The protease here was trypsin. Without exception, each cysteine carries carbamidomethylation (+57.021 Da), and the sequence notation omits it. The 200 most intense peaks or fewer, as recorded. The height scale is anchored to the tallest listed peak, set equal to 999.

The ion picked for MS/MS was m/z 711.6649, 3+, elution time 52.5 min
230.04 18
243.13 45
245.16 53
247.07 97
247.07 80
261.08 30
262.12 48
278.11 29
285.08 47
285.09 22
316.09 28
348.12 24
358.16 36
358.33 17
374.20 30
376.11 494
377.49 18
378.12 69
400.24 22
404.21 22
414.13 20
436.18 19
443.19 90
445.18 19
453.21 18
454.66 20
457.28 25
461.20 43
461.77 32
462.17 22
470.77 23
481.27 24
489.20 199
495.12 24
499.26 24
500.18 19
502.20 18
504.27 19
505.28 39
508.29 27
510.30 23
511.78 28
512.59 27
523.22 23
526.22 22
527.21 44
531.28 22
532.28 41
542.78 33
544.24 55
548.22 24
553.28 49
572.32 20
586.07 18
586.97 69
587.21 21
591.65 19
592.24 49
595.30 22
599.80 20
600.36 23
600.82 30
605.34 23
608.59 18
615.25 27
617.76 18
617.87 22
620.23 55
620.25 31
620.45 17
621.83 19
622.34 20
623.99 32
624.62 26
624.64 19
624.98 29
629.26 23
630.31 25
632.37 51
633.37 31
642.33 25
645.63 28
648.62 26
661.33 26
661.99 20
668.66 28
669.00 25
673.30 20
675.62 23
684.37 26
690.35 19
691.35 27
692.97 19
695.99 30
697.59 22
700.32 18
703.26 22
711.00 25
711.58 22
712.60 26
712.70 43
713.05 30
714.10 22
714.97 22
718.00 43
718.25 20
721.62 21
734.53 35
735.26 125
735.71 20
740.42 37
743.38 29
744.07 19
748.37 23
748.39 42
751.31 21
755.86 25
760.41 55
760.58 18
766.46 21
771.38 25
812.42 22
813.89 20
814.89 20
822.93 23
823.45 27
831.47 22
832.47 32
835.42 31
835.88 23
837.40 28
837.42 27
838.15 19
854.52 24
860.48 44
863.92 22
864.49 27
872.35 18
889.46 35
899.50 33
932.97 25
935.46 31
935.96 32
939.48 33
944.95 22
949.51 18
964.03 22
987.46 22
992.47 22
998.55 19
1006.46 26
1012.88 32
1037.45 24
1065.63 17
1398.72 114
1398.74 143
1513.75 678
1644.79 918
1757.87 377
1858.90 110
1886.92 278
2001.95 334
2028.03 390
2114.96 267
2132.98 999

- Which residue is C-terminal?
  R, that is, arginine.

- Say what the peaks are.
  504.27 (y4+), 632.37 (y5+), 374.20 (y6++), 860.48 (y7+), 499.26 (y8++), 542.78 (y9++), 599.80 (y10++), 1398.74 (y12+), 1513.75 (y13+), 1644.79 (y14+), 1757.87 (y15+), 1886.92 (y16+), 2001.95 (y17+), 247.07 (b2+), 376.11 (b3+), 489.20 (b4+), 620.25 (b5+), 735.26 (b6+), 751.31 (b13++), 691.35 (y12-NH3++), 748.37 (y13-H2O++), 813.89 (y14-H2O++), 935.46 (y16-NH3++), 992.47 (y17-H2O++), 348.12 (a3+), 592.24 (a5+), 2132.98 (p+), 243.13 (internal EL), 358.16 (internal DEL), 453.21 (internal SHLD), 633.37 (y5+ isotope), 935.96 (y16-NH3++ isotope)

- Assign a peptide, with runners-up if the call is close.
  MDELMDSLNSHLDKISER - very strong

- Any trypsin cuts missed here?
  1, located after K14.

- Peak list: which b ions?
  b2, b3, b4, b5, b6 and b13.

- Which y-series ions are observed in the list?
  y4, y5, y6, y7, y8, y9, y10, y12, y13, y14, y15, y16 and y17.

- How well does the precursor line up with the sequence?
  The calculated m/z comes out at 711.6699, for an error of -7.0 ppm.